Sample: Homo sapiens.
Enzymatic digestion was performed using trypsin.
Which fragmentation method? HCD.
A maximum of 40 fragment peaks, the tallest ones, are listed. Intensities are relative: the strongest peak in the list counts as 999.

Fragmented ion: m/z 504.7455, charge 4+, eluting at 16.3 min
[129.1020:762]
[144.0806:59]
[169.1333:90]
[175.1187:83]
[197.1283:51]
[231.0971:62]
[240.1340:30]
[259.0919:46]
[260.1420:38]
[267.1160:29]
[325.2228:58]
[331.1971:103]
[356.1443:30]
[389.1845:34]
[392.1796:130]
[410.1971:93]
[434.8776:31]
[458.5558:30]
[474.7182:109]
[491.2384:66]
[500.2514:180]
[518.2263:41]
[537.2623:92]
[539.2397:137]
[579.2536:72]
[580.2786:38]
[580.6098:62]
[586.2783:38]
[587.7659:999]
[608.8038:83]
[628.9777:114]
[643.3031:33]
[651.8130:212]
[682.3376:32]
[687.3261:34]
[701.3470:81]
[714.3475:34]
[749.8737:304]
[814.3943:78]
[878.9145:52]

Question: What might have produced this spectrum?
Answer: MKQ(deam)EPVKPEEGRDMANR
Est. probability: 99%

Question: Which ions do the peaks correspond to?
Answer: 587.7659 [y(10)^2+] | 749.8737 [y(13)^2+] | 651.8130 [y(11)^2+] | 500.2514 [y(13)^3+] | 539.2397 [y(9)^2+] | 392.1796 [y(10)^3+] | 628.9777 [y(16)^3+] | 474.7182 [y(8)^2+] | 410.1971 [y(7)^2+] | 169.1333 [internal PV-CO] | 175.1187 [y(1)] | 701.3470 [y(12)^2+] | 814.3943 [y(14)^2+] | 579.2536 [y(10)-NH3^2+] | 491.2384 [y(4)] | 231.0971 [internal Q(deam)E-CO] | 325.2228 [internal PVK] | 878.9145 [y(15)^2+] | 197.1283 [internal PV] | 259.0919 [internal Q(deam)E] | 518.2263 [b(4)] | 586.2783 [y(15)^3+] | 260.1420 [b(2)] | 389.1845 [b(3)] | 714.3475 [b(6)] | 643.3031 [y(11)-NH3^2+] | 434.8776 [y(11)^3+] | 356.1443 [internal Q(deam)EP]

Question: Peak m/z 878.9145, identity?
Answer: m/z 878.9145 is y(15)^2+: the last 15 residues (QEPVKPEEGRDMANR), charge 2+.

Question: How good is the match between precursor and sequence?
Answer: Error in ppm: -1.8 (calculated m/z 504.7464).

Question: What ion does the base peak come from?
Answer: m/z 587.7659 is identified as y(10)^2+, representing the last 10 residues (PEEGRDMANR), charge 2+.